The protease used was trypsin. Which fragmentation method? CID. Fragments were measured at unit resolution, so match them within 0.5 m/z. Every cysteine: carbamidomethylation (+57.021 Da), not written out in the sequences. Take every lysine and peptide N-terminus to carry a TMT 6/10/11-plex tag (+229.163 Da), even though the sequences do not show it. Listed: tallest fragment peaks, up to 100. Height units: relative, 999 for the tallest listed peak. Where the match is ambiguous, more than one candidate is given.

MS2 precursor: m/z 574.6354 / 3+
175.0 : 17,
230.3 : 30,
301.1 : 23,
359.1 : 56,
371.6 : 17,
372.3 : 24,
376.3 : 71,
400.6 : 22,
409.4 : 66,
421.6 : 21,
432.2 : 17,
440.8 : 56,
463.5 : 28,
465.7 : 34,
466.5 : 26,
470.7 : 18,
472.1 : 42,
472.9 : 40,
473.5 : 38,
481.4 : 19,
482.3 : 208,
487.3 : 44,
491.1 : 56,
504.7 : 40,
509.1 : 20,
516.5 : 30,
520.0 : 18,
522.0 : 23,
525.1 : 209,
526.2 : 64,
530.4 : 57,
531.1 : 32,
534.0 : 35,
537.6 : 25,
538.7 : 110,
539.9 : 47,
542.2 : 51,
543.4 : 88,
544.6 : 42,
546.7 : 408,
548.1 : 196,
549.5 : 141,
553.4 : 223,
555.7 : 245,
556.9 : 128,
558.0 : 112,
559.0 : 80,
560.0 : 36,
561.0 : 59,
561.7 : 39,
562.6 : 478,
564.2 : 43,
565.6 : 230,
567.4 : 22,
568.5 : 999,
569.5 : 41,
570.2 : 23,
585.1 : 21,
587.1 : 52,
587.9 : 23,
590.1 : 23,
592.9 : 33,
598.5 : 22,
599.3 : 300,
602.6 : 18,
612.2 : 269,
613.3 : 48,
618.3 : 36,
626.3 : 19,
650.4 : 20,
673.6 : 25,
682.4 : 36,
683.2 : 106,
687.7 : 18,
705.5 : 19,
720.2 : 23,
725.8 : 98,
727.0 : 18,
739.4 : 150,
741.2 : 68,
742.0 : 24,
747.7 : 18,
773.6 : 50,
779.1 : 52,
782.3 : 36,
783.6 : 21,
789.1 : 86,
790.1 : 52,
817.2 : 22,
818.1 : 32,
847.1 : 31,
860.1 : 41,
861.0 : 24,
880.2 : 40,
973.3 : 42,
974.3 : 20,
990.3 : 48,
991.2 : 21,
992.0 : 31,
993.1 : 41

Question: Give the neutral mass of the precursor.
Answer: Result 1720.884 Da; calc: (m/z − 1.00728) × 3.

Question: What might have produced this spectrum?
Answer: GLSYETTESPRPVG, 99%

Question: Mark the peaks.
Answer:
m/z 482.3: b7-H2O 2+
m/z 525.1: y5
m/z 526.2: y5 13C
m/z 546.7: b8-H2O 2+
m/z 555.7: b8 2+
m/z 568.5: parent-H2O 3+
m/z 599.3: b9 2+
m/z 612.2: y6
m/z 613.3: y6 13C
m/z 725.8: b11 2+
m/z 741.2: y7
m/z 880.2: b6

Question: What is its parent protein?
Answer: Reticulon-1 (Rtn1, Q8K0T0), residues 365 to 378.

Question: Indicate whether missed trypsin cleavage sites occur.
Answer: None present.

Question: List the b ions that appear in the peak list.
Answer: b6, b8, b9 and b11.

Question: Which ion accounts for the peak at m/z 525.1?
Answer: The m/z 525.1 peak is y5, meaning the last 5 residues (PRPVG), charge 1+.